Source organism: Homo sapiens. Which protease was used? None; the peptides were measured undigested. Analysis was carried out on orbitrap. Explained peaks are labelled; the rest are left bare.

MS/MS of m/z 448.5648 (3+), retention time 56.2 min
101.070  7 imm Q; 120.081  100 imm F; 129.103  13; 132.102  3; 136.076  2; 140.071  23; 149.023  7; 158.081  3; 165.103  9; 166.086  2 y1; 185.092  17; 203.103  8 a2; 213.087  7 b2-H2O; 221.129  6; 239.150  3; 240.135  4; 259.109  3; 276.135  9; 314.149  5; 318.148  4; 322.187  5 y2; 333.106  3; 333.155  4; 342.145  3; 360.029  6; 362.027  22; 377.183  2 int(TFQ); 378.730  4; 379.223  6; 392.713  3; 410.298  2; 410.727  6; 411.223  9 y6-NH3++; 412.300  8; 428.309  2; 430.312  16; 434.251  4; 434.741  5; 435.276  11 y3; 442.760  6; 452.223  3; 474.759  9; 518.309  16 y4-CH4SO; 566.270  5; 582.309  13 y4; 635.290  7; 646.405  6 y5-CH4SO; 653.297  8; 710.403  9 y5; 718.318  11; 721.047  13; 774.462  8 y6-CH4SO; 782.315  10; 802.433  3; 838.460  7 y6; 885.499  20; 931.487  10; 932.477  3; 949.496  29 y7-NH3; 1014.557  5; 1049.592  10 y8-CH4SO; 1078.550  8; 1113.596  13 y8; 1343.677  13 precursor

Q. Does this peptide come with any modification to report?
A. Yes, this peptide has oxidation on M7.

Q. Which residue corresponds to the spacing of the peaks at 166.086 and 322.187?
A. The peaks are 156.101 apart, matching arginine (R) with residue mass 156.101.

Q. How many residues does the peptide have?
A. A total of 10 residues.

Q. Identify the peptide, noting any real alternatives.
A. ETFQQKM(ox)LRF, probability 99%

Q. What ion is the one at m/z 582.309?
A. The annotation at m/z 582.309 is y4, which stands for the last 4 residues (MLRF), charge 1+.

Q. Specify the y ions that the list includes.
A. y1, y2, y3, y4, y5, y6 and y8.